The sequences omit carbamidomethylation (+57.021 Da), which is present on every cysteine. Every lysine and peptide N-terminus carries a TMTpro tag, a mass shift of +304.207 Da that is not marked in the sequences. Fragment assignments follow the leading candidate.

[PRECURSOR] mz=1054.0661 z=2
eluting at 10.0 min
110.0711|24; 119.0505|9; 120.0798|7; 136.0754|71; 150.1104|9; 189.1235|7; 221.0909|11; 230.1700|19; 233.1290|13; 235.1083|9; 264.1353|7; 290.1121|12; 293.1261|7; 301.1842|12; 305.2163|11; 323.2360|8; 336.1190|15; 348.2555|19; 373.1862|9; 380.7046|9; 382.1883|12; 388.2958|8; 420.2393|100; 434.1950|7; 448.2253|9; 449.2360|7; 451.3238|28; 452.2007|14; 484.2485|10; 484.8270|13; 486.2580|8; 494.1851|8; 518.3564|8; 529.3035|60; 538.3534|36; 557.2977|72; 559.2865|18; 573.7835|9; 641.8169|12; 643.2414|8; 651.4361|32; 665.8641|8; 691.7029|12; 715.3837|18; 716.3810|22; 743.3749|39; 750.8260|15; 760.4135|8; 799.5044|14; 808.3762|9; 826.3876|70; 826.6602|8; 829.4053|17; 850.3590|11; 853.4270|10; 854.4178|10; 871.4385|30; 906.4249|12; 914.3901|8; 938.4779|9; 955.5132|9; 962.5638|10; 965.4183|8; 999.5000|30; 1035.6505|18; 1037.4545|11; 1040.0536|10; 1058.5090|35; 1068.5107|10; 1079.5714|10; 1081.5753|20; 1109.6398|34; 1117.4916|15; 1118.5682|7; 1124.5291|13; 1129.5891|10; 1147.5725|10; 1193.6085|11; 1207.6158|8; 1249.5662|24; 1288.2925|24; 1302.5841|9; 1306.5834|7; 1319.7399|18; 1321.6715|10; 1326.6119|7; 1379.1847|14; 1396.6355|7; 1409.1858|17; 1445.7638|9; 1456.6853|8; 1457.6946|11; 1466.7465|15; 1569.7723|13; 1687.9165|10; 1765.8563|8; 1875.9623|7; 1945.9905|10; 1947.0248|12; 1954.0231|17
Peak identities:
mz,ion
451.3238,y1
538.3534,y2
651.4361,y3
1687.9165,y10
420.2393,b1
557.2977,b2
743.3749,b3
871.4385,b4
999.5000,b5
573.7835,b6(2+)
1456.6853,b8
1569.7723,b9
853.4270,b4-18
854.4178,b4-17
529.3035,a2
715.3837,a3
452.2007,internal HWQ
110.0711,imm(H)
120.0798,imm(F)
136.0754,imm(Y)
305.2163,cleaved tag
1457.6946,b8 M+1
Best match: DHWQQFYFLSK 0.99
Calculated mass: 2106.1184 Da | Precursor mass error: -0.4 ppm | Explained intensity: 39% | Bond coverage: 9 of 10 | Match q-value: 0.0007 | Protein match: F-box only protein 2 (FBXO2, Q9UK22) | Position in protein: 108-118 | Species: Homo sapiens | Order not fixed by the main ion series: Y7-F8

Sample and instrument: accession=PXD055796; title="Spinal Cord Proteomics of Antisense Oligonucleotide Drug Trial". Origin (species): Homo sapiens. Recorded for this sample: run type: fraction series; material: spinal cord tissue; extract: high-pH reversed-phase peptide fraction; fraction: 23. The digesting enzyme was trypsin. Which instrument and fragmentation? Orbitrap Astral and HCD.